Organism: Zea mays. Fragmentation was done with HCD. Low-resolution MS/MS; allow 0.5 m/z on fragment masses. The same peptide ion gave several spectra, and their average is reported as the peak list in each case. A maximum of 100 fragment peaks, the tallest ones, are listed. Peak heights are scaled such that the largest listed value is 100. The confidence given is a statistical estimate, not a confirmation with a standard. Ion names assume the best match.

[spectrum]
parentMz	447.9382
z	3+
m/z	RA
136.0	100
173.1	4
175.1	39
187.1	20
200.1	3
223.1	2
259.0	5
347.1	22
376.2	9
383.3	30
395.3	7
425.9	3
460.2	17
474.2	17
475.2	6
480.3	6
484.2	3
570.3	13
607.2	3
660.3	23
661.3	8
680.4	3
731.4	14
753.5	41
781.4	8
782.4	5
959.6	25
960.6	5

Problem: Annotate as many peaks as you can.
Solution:
* 175.1 = y1
* 347.1 = y3
* 460.2 = y4
* 959.6 = y9
* 781.4 = b7
* 383.3 = b3 or y7(2+)
* 782.4 = b7 M+1
* 960.6 = y9 M+1

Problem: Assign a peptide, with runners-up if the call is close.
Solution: LLRPPGFTLTAR
Estimated probability: 0.99

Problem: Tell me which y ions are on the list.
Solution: y1, y3, y4 and y9.

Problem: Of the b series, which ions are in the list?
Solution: b7.